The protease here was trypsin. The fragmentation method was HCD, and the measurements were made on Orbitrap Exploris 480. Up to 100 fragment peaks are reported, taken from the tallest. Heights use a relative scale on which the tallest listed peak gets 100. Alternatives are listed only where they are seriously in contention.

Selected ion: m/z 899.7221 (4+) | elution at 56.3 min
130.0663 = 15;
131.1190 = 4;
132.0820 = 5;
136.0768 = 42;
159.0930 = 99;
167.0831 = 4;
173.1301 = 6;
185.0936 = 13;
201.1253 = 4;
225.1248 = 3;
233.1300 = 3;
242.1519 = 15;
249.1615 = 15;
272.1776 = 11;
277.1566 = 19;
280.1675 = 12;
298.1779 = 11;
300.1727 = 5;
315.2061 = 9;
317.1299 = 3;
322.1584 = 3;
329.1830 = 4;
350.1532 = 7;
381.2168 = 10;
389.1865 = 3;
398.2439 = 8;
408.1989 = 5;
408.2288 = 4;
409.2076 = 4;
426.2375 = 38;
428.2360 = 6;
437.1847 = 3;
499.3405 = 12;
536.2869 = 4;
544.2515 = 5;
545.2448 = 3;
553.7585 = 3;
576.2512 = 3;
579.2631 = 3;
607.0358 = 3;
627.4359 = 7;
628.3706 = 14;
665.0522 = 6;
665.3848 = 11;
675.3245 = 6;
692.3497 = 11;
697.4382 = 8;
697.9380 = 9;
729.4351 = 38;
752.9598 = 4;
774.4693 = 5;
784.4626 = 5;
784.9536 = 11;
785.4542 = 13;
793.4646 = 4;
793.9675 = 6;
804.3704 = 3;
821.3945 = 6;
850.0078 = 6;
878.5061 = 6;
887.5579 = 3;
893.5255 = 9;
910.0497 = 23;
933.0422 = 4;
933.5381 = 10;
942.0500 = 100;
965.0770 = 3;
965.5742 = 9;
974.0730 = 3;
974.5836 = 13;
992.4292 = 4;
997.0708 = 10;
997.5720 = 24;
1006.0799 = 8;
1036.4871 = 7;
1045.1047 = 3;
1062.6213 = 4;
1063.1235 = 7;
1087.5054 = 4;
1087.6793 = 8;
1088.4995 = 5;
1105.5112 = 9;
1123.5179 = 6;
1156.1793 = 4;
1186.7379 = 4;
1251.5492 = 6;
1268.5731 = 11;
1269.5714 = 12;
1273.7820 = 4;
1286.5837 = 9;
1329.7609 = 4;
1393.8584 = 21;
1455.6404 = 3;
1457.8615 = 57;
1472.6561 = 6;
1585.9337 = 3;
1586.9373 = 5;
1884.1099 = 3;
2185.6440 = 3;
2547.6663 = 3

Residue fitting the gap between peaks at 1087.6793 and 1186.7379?
Spacing 99.0586 -> valine (V), residue mass 99.0684.

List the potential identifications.
IYMANVENTSYWLQPSLQPSSVISIM(ox)KPVRK (99%)

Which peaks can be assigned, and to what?
499.3405 is y4; 627.4359 is y5 +K; 774.4693 is y6 +M(ox); 887.5579 is y7 +I; 974.5836 is y8 +S; 1087.6793 is y9 +I; 1186.7379 is y10 +V; 1273.7820 is y11 +S; 1457.8615 is y13 +PS; 729.4351 is y13^2+; 1585.9337 is y14 +Q; 793.4646 is y14^2+; 850.0078 is y15^2+ +L; 893.5255 is y16^2+ +S; 942.0500 is y17^2+ +P; 628.3706 is y17^3+; 1006.0799 is y18^2+ +Q; 1062.6213 is y19^2+ +L; 277.1566 is b2 +IY; 408.1989 is b3 +M; 692.3497 is b6 +ANV; 821.3945 is b7 +E; 1036.4871 is b9 +NT; 1123.5179 is b10 +S; 1286.5837 is b11 +Y; 1472.6561 is b12 +W; 1393.8584 is y13-CH4SO; 697.4382 is y13-CH4SO^2+; 784.4626 is y14-H2O^2+; 784.9536 is y14-NH3^2+; 910.0497 is y17-CH4SO^2+; 933.0422 is y17-H2O^2+; 933.5381 is y17-NH3^2+; 997.0708 is y18-H2O^2+; 997.5720 is y18-NH3^2+; 576.2512 is b5-NH3; 675.3245 is b6-NH3; 804.3704 is b7-NH3; 1105.5112 is b10-H2O; 1268.5731 is b11-H2O; 1455.6404 is b12-NH3; 249.1615 is a2; 167.0831 is internal PS-H2O; 173.1301 is internal SL-CO; 185.0936 is internal PS; 201.1253 is internal SL; 242.1519 is internal LQ; 272.1776 is internal WL-CO; 280.1675 is internal PSL-H2O; 298.1779 is internal PSL; 300.1727 is internal WL; 317.1299 is internal MAN; 322.1584 is internal YW-CO; 329.1830 is internal SLQ; 350.1532 is internal YW; 426.2375 is internal LQPS; 428.2360 is internal WLQ; 437.1847 is internal SYW; 136.0768 is imm. Y; 159.0930 is imm. W; 697.9380 is y13-CH4SO^2+ 13C; 785.4542 is y14-NH3^2+ 13C; 793.9675 is y14^2+ 13C; 1063.1235 is y19^2+ 13C; 1269.5714 is b11-H2O 13C; 1586.9373 is y14 13C

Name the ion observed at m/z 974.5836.
The ion y8 accounts for m/z 974.5836: the last 8 residues (SIMKPVRK), charge 1+.

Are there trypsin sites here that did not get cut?
1 skipped, after R30.

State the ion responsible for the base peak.
It is y17^2+ at m/z 942.0500: the last 17 residues (PSLQPSSVISIMKPVRK), charge 2+.

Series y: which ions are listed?
y4, y5, y6, y7, y8, y9, y10, y11, y13, y14, y15, y16, y17, y18 and y19.